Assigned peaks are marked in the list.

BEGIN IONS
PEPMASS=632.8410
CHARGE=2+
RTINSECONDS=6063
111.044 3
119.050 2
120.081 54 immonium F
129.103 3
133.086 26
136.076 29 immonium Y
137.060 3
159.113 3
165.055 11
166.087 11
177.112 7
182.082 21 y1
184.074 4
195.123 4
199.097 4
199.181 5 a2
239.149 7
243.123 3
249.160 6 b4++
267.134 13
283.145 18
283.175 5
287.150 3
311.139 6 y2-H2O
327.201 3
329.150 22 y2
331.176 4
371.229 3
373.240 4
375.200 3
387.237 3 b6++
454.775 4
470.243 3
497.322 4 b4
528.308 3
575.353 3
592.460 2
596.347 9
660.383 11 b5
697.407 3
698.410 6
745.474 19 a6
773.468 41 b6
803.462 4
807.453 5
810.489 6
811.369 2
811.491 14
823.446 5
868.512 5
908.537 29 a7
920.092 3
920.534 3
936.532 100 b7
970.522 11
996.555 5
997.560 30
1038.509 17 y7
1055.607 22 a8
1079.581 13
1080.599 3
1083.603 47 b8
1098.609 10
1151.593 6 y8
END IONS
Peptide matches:
* ILNRYIYFY: 99%
Formula: C64H89N13O14
Calculated monoisotopic mass: 1263.6652 Da
Share of listed intensity explained: 60%
Cleavages seen: 7 of 8
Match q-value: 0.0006
Protein match: Vacuolar protein sorting-associated protein 35 (VPS35, Q96QK1)
Protein positions: 723-731
Precursor neutral mass: 1263.667 Da

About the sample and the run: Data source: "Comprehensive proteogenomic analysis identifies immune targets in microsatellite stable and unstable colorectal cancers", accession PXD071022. Sample from Homo sapiens. Recorded for this sample: material: primary tumor tissue (colon); clinical group: gastrointestinal stromal tumor; extract: HLA class I peptides (W6/32 immunoprecipitation). Protease: none. The experiment used Orbitrap Ascend as its mass spectrometer.